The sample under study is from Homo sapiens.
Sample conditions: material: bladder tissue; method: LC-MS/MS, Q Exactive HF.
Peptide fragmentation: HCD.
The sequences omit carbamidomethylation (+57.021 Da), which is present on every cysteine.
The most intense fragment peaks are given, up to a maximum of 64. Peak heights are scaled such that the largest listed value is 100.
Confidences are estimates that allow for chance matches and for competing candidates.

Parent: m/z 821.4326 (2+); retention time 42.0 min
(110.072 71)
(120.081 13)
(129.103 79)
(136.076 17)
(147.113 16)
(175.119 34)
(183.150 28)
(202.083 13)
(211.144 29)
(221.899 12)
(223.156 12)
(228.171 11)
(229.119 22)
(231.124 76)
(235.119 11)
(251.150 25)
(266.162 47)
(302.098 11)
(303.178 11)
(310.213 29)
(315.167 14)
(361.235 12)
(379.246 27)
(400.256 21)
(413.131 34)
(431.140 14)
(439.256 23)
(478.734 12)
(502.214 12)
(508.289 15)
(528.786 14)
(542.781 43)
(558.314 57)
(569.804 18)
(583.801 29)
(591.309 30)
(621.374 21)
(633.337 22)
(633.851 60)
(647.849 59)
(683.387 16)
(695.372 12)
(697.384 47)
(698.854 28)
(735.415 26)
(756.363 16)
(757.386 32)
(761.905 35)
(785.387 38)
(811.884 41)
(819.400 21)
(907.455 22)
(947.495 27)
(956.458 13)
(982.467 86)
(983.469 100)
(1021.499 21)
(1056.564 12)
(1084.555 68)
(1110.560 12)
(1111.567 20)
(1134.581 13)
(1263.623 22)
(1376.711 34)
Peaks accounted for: 110.072 imm(H); 1084.555 b9; 647.849 b11(2+); 558.314 y5; 266.162 b2; 697.384 b12(2+); 542.781 b9(2+); 761.905 b13(2+); 1376.711 y12; 757.386 y13(2+); 591.309 b10(2+); 310.213 int. PIV; 379.246 b3; 947.495 b8; 735.415 b6; 439.256 int. PIVE; 1263.623 y11; 907.455 y8; 621.374 b5; 1021.499 y9; 508.289 b4; 1134.581 y10; 1056.564 a9; 695.372 y6; 361.235 b3-18
Match: KHLEINPDHPIVET
P(correct): 0.99
Mods: none | Monoisotopic mass: 1640.8522 Da | Mass error: -1.0 ppm | Explained intensity: 43% | Bonds covered: 12 of 13 | From protein: Heat shock protein HSP 90-beta (HSP90AB1, P08238) | Organism: Homo sapiens | Observed mass: 1640.851 Da